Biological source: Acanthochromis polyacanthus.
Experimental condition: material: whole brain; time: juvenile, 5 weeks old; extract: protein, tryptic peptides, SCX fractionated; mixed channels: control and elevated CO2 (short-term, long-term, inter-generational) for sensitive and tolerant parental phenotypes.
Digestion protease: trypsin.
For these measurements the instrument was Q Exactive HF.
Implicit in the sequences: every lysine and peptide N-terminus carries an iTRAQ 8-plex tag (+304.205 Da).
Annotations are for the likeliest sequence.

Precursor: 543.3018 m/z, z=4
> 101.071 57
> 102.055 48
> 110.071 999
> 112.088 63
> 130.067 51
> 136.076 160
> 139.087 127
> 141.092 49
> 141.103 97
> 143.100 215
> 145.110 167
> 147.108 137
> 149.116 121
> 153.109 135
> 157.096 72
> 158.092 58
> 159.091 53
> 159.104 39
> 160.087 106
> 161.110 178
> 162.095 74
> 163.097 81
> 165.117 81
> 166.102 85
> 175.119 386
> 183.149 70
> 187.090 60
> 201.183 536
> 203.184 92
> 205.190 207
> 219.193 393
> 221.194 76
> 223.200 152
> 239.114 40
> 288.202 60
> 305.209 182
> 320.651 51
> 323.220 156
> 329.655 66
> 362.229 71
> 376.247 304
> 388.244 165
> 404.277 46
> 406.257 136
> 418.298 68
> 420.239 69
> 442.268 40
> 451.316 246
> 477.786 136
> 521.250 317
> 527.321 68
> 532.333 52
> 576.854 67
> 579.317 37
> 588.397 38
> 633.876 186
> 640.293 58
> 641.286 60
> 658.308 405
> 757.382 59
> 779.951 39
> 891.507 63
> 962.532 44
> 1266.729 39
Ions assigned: y1 175.12; y4 521.25; y5 658.31; y5(2+) 329.66; y6 757.38; b1 376.25; b6(2+) 477.79; b7(2+) 527.32; b8(2+) 576.85; b9(2+) 633.88; y1-NH3 158.09; y5-H2O 640.29; y5-NH3 641.29; y5-H2O(2+) 320.65; immonium H 110.07; immonium R-NH3 112.09; tag ion 305.21
Putative peptide: APIRPDVVNFVHTNMR
Confidence: 0.99
Could also be: -
Calculated mass: 2169.1784 Da; Error: -0.1 ppm; Share of listed intensity explained: 40%; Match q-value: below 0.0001; Protein match: Ribosomal protein L4 (A0A3Q1FI72); Organism: Acanthochromis polyacanthus; Neutral mass: 2169.178 Da; Residues the ladder does not order: P2-D6, T13-M15